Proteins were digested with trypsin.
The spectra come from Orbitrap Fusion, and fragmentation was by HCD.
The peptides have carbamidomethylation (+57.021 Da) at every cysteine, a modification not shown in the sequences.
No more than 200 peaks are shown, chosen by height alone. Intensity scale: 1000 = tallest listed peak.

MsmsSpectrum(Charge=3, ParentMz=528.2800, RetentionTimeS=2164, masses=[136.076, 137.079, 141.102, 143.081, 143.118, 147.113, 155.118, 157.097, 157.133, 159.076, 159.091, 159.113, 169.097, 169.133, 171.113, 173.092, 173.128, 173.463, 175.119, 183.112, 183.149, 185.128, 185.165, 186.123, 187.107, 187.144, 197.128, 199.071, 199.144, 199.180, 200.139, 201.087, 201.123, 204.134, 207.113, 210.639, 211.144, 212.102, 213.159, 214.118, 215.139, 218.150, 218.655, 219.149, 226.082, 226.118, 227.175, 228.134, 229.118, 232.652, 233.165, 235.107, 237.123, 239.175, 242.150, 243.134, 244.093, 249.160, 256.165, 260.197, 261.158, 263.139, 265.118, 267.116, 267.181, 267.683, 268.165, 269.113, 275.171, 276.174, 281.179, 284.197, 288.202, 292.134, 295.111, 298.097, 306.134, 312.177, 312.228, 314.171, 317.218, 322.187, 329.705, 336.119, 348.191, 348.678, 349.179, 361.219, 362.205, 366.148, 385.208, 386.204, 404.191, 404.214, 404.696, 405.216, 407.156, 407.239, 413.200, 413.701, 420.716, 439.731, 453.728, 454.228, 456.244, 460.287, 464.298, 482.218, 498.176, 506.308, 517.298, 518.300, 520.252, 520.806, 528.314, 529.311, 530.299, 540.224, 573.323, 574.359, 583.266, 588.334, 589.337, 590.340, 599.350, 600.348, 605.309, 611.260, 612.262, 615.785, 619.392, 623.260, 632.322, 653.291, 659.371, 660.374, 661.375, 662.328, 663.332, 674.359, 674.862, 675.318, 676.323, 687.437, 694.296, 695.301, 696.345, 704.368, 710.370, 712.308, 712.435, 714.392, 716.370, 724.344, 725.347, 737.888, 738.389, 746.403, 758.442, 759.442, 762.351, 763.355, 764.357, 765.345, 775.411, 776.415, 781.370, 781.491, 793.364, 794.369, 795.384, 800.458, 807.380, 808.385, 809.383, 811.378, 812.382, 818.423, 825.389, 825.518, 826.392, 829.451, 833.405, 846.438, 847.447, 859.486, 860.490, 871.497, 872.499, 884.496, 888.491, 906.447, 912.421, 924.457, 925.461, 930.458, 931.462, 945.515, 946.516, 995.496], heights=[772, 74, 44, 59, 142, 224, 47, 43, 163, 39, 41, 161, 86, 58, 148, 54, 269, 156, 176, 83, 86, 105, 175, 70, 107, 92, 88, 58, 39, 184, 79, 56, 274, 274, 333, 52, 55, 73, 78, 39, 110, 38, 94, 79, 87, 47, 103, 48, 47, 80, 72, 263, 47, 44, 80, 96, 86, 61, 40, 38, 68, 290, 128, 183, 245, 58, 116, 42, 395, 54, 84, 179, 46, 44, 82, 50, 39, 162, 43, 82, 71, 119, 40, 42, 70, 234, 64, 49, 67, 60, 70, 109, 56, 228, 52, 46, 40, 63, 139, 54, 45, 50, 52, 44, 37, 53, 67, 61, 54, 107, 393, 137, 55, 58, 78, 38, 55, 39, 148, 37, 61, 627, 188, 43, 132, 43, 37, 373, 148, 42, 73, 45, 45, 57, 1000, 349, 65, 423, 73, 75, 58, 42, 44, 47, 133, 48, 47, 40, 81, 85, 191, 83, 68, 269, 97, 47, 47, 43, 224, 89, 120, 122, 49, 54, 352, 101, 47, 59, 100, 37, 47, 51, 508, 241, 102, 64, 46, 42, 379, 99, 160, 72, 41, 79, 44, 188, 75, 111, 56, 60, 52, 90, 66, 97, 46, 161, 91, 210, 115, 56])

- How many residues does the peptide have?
  Its length is 15 residues.

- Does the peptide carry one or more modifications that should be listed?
  Nope.

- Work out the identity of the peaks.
  147.113 -> y1, 204.134 -> y2, 275.171 -> y3, 404.214 -> y4, 517.298 -> y5, 588.334 -> y6, 659.371 -> y7, 758.442 -> y8, 859.486 -> y9, 185.128 -> b2, 322.187 -> b3, 482.218 -> b4, 611.260 -> b5, 306.134 -> b5++, 724.344 -> b6, 825.389 -> b7, 413.200 -> b7++, 924.457 -> b8, 995.496 -> b9, 186.123 -> y2-H2O, 187.107 -> y2-NH3, 386.204 -> y4-H2O, 807.380 -> b7-H2O, 404.191 -> b7-H2O++, 906.447 -> b8-H2O, 453.728 -> b8-H2O++, 157.133 -> a2, 583.266 -> a5, 696.345 -> a6, 242.150 -> internal-VAA, 256.165 -> internal-AAL, 314.171 -> internal-ALE, 385.208 -> internal-AALE, 498.176 -> internal-AHCE, 540.224 -> internal-HCEI, 276.174 -> y3 isotope, 404.696 -> b7-H2O++ isotope, 405.216 -> y4 isotope, 413.701 -> b7++ isotope, 454.228 -> b8-H2O++ isotope, 518.300 -> y5 isotope, 589.337 -> y6 isotope, 590.340 -> y6 2nd isotope, 612.262 -> b5 isotope, 660.374 -> y7 isotope, 661.375 -> y7 2nd isotope, 725.347 -> b6 isotope, 759.442 -> y8 isotope, 808.385 -> b7-H2O isotope, 809.383 -> b7-H2O 2nd isotope, 826.392 -> b7 isotope, 860.490 -> y9 isotope, 925.461 -> b8 isotope

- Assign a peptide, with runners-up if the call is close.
  IAHCEITVAALEAGK
Confidence: 0.99

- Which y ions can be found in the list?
  y1, y2, y3, y4, y5, y6, y7, y8 and y9.

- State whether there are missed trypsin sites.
  Missed sites: 0.

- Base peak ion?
  The peak at m/z 659.371 is assigned to y7, which represents the last 7 residues (AALEAGK), charge 1+.

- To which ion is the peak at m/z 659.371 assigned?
  m/z 659.371: y7, the last 7 residues (AALEAGK), charge 1+.